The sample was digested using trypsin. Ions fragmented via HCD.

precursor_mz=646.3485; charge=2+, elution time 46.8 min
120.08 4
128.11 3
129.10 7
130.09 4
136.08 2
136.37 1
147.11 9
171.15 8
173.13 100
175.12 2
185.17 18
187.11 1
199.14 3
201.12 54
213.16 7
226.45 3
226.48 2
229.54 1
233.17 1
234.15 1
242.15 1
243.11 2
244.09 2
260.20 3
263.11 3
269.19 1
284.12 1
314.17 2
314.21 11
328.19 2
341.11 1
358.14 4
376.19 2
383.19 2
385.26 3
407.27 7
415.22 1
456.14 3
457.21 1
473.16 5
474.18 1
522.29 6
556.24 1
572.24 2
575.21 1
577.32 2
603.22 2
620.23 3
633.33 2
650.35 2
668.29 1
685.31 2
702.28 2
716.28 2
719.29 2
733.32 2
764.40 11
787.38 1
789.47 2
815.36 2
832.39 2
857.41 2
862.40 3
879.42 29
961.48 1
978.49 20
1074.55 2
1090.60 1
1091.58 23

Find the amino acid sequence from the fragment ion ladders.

Charge 2+ and m/z 646.3485 put the neutral mass of the precursor at 1290.682 Da.

y ions read from the C-terminal end; the starting point is water plus a proton (19.018):
y1 147.11: +128.09 = K
y2 260.20: +113.09 = L/I
y3 407.27: +147.07 = F
y4 522.29: +115.02 = D
y5 650.35: +128.06 = Q
y6 764.40: +114.05 = N
y7 879.42: +115.02 = D
y8 978.49: +99.07 = V
y9 1091.58: +113.09 = L/I
Subtract the last y ion from the whole peptide (MH+): 200.11 = possibly L/I + S, or T + V (order not shown)

From the N-terminus, the b series, with one proton (1.007) as its origin:
b2 201.12: +200.11 = possibly L/I + S, or T + V (order not shown)
b3 314.21: +113.09 = L/I

Sequence with mass gaps: <200.11>LVDNQDFLK. I and L are not distinguished.

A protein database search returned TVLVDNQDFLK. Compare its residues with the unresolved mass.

- TV: calculated 200.116, observed 200.11
Whole peptide: calculated 1290.682 Da, measured 1290.682.

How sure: 0.99
Marked peaks:
147.11  y1
260.20  y2
407.27  y3
522.29  y4
650.35  y5
764.40  y6
879.42  y7
978.49  y8
1091.58  y9
201.12  b2
314.21  b3
129.10  y1-H2O
130.09  y1-NH3
633.33  y5-NH3
862.40  y7-NH3
1074.55  y9-NH3
173.13  a2
185.17  internal VL-CO
213.16  internal VL
243.11  internal NQ
244.09  internal QD
263.11  internal DF
358.14  internal DNQ
376.19  internal DFL
457.21  internal VDNQ
473.16  internal DNQD
120.08  immonium F